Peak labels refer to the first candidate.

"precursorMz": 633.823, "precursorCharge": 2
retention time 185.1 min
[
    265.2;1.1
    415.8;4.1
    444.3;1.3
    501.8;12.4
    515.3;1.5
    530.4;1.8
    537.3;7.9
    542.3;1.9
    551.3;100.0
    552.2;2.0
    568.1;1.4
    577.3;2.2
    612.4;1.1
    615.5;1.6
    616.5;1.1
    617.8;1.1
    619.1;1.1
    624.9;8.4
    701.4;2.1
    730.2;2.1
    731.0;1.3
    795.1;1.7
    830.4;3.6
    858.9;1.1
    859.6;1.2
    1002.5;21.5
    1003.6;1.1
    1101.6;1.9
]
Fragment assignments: y(2) (265.2); b(4)-H2O (612.4); p-H2O++ (624.9); b(5) (701.4); b(6) (830.4); b(8) (1002.5); b(8) isotope (1003.6); b(9) (1101.6)
First choice: [TMT6plex]-TLADAEGDVF (almost certain)
Calculated mass: 1265.6342 Da
Measured neutral mass: 1265.631 Da
Order not fixed by the main ion series: T1-A5, G7-D8

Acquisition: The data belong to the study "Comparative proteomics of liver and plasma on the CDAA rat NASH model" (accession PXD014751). Sample: Rattus norvegicus. The sample: strain: Han Wistar (RjHan:WI); time: 12 weeks on diet; diet: CDAA and CSAA animals mixed in one TMT plex. Enzyme: trypsin. The spectra come from Orbitrap Fusion Lumos, and fragmentation was by CID. The fragment scans are low resolution (about ±0.5 m/z).